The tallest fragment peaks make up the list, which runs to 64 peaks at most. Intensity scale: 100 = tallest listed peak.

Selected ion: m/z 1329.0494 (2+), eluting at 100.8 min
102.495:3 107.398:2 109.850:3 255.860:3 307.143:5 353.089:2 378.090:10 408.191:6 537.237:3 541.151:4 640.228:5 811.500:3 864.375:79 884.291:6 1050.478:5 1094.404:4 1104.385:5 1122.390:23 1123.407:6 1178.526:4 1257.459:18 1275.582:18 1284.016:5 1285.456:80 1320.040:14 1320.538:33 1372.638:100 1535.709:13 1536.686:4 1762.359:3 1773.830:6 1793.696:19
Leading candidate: C[Carbamidomethyl]GC[Carbamidomethyl]YVEDTHYPPGASVPTEETC[Carbamidomethyl]K - 99%
Mods: carbamidomethylation on C1, carbamidomethylation on C3 and carbamidomethylation on C22
Precursor mass error: -1.4 ppm
Bonds covered: 13 of 22
Taxon: Homo sapiens
Observed mass: 2656.084 Da
Peaks accounted for:
- 1372.638: y13+
- 1285.456: b10+
- 864.375: y7+
- 1320.538: precursor-NH3++
- 1122.390: b9+
- 1793.696: b16+
- 1257.459: a10+
- 1275.582: y12+
- 1320.040: precursor-H2O++
- 1535.709: y14+
- 378.090: b3+
- 1773.830: y16+
- 408.191: y3+
- 884.291: b7+
- 307.143: y2+
- 640.228: b5+
- 1050.478: y9+
- 1104.385: b9-H2O+
- 541.151: b4+
- 1178.526: y11+
- 1094.404: a9+
- 537.237: y4+

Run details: Sample: Homo sapiens. Sample conditions: material: colorectal tissue, microdissected cells (FFPE); clinical group: normal mucosa. The enzyme used for digestion was trypsin. Tandem mass spectra were obtained by HCD.